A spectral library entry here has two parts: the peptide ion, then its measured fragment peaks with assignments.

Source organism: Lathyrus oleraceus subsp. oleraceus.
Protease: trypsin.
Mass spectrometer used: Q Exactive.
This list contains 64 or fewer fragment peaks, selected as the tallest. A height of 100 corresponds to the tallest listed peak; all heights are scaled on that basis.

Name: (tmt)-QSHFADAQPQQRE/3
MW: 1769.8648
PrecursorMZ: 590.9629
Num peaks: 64
110.072 29 imm H
115.087 4
120.081 53 imm F
175.119 4
176.160 3
187.071 3 internal AD
191.118 3 internal FA-CO
197.104 3
209.092 3
219.113 4 internal FA
226.118 14 internal QP
230.170 15 intact tag
247.197 2
253.249 21
255.253 11
257.125 2 internal QQ
259.264 11
262.660 2
268.661 9
269.152 3
277.164 2
282.658 6 b3-H2O++
287.135 5 y2-NH3
304.161 2 y2
330.234 6 a1
334.139 6 internal FAD
334.172 4
337.150 3
351.200 6
354.177 7 internal QPQ
358.228 21 b1
371.202 2
397.183 7
415.193 4 y3-NH3
415.251 3
417.266 6 a2
427.250 7 b2-H2O
445.261 35 b2
450.259 2
475.214 2
493.252 3
508.216 3
528.289 7
543.251 4 y4-NH3
554.325 100 a3
560.279 4 y4
564.310 6 b3-H2O
582.320 93 b3
596.299 5
640.303 10 y5-NH3
657.331 43 y5
682.785 2
692.341 2
729.387 20 b4
768.367 5 y6-NH3
785.393 4 y6
800.424 12 b5
856.425 13 y7
915.454 48 b6
971.457 6 y8
1030.241 3
1042.491 5 y9
1176.856 4
1227.750 4
Chance of being right: 99%

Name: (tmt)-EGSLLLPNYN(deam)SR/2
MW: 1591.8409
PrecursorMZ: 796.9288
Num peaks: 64
110.072 3
112.087 5 imm R-NH3
115.087 3
116.071 3
136.075 7 imm Y
158.092 11 y1-NH3
175.119 20 y1
184.108 3 internal PN-CO
186.153 3
188.160 5
212.103 19 internal PN
230.170 32 intact tag
236.092 3
240.134 3 internal GSL-H2O
244.140 4 y2-H2O
245.124 10 y2-NH3
253.248 42
255.256 47
258.145 3 internal GSL
259.267 54
262.151 100 y2
264.087 6
330.145 3
331.217 14 a1
335.123 6
351.312 2
359.213 16 b1
360.151 3 y3-NH3
375.166 7 internal PNY
376.276 4
377.178 2 y3
416.234 7 b2
473.167 4
475.272 12 a3
485.255 4 b3-H2O
490.193 12 internal PNYN(deam)
503.266 36 b3
539.341 4
540.242 2 y4
588.355 24 a4
598.340 9 b4-H2O
616.350 62 b4
637.255 5 y5-NH3
691.303 3
701.439 14 a5
711.424 3 b5-H2O
728.441 2
729.434 66 b5
734.311 9 y6-NH3
751.336 22 y6
814.523 5 a6
842.519 25 b6
864.421 7 y7
977.506 6 y8
1090.587 4 y9
1177.621 3 y10
1234.644 14 y11
1363.687 5
1417.705 6
1434.725 8
1435.722 27
1437.729 9
1574.838 3
1592.849 25 precursor
Chance of being right: 99%

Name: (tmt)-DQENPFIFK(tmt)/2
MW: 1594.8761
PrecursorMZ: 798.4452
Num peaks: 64
110.072 4
120.081 8 imm F
136.076 2
173.149 3
175.119 5
175.156 2
186.153 4
188.160 6
212.103 3
217.133 6
230.170 57 intact tag
244.093 2
245.128 8
247.196 3
248.180 3
253.248 67
255.257 78
259.267 100
273.212 8
288.203 9
313.243 2
315.259 5
343.254 4
345.197 34 b1
351.311 4
358.211 5 internal PFI
359.171 3 internal NPF
362.223 5
365.218 2
372.151 2 internal QEN
376.275 22 y1
445.261 12 a2
473.256 19 b2
523.344 29 y2
545.315 2
574.303 16 a3
602.298 25 b3
619.327 2
636.428 14 y3
671.319 5
675.312 3
676.361 2
683.282 2
688.346 13 a4
698.331 2 b4-H2O
699.312 3 b4-NH3
715.335 2
716.341 46 b4
723.424 3
731.426 2
783.498 4 y4
789.358 6
813.393 12 b5
880.549 25 y5
915.441 2
932.468 14 a6
960.463 22 b6
994.596 4 y6
1045.554 4 a7
1073.546 5 b7
1437.751 7
1441.757 2
1577.860 4
1595.883 16 precursor
Chance of being right: 99%